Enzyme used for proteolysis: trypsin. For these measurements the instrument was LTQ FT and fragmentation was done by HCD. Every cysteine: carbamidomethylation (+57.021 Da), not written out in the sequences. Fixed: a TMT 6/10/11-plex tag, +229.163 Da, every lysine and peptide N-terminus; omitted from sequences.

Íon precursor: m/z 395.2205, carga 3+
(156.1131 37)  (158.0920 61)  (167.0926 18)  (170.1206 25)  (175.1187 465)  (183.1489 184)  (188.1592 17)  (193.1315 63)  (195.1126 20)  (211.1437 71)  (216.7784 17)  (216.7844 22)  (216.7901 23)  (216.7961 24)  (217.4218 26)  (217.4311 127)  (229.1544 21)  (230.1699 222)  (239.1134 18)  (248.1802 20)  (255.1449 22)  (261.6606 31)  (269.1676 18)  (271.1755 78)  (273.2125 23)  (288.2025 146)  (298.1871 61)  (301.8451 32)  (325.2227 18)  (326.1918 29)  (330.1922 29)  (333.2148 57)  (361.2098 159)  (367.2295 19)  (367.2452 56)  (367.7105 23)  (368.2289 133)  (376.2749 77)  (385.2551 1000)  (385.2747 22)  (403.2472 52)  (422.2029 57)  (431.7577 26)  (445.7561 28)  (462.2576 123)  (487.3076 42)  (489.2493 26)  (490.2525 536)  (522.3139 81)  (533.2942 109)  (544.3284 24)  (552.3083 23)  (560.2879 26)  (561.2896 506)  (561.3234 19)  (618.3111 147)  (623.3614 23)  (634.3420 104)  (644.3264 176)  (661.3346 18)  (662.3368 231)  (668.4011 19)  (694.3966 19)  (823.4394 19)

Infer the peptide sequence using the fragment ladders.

With m/z 395.2205 and charge 3+, the precursor has a neutral mass of 1182.640 Da.

Take water plus a proton (19.018) as the start and read the y series from the C-terminus:
y1 175.1187: +156.1009 = R
y2 288.2025: +113.0838 = L/I
y3 385.2551: +97.0526 = P
y4 522.3139: +137.0588 = H
y5 623.3614: +101.0475 = T
y6 694.3966: +71.0352 = A
y7 823.4394: +129.0428 = E
Going from the last y ion to the whole peptide (MH+): 360.21 = M with the terminal +229.16

b series, reading in from the N-terminus, initial value a proton (1.007):
b1 361.2098: +360.2025 = M with the terminal +229.16
b2 490.2525: +129.0427 = E
b3 561.2896: +71.0371 = A
b4 662.3368: +101.0472 = T

Matched peptide: MEATHPIR. Calculated mass: 1182.638 Da. The ladders do not distinguish L from I.

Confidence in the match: 99%
Labelled peaks: 175.12 -> y1, 288.20 -> y2, 385.26 -> y3, 193.13 -> y3^2, 522.31 -> y4, 261.66 -> y4^2, 623.36 -> y5, 694.40 -> y6, 823.44 -> y7, 361.21 -> b1, 490.25 -> b2, 561.29 -> b3, 662.34 -> b4, 158.09 -> y1-NH3, 271.18 -> y2-NH3, 367.25 -> y3-H2O, 368.23 -> y3-NH3, 644.33 -> b4-H2O, 333.21 -> a1, 462.26 -> a2, 533.29 -> a3, 634.34 -> a4, 183.15 -> int PI-CO, 211.14 -> int PI, 239.11 -> int TH, 230.17 -> tag ion